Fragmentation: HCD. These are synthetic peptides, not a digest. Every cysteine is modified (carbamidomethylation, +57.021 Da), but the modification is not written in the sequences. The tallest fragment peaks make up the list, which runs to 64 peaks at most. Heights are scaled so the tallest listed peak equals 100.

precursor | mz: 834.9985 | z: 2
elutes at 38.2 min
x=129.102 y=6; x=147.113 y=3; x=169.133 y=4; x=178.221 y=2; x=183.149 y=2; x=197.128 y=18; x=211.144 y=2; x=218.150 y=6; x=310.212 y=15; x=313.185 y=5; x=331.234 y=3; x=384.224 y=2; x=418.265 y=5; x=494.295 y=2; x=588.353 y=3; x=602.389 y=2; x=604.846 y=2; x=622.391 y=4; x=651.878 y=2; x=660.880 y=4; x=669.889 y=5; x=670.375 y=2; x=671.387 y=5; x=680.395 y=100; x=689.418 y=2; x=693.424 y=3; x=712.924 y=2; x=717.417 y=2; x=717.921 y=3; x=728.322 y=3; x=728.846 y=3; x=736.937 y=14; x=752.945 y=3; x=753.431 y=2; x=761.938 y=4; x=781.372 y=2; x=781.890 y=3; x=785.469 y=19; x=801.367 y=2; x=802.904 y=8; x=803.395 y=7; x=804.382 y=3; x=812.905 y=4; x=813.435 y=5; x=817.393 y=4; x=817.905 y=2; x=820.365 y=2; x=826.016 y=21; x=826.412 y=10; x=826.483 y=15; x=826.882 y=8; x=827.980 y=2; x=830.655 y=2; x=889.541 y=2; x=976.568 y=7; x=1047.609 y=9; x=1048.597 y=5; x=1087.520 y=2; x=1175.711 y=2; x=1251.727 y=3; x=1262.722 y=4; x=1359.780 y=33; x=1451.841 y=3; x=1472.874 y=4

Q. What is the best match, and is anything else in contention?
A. VPIPSKASSLSALSLAK - 99%

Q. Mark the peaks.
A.
129.102 → y1-H2O
147.113 → y1
169.133 → a2
183.149 → internal PI-CO
197.128 → b2
211.144 → internal PI
218.150 → y2
310.212 → b3
313.185 → internal PSK
331.234 → y3
384.224 → internal PSKA
418.265 → y4
494.295 → b5
588.353 → y12 2+
602.389 → y6
622.391 → b6
660.880 → b14-H2O 2+
669.889 → b14 2+
671.387 → y14-H2O 2+
680.395 → y14 2+
689.418 → y7
693.424 → b7
717.417 → b15-H2O 2+
717.921 → b15-NH3 2+
736.937 → y15 2+
752.945 → b16-H2O 2+
753.431 → b16-NH3 2+
761.938 → b16 2+
785.469 → y16 2+
826.483 → parent-NH3 2+
889.541 → y9
976.568 → y10
1047.609 → y11
1175.711 → y12
1251.727 → b13
1262.722 → y13
1359.780 → y14
1451.841 → b15
1472.874 → y15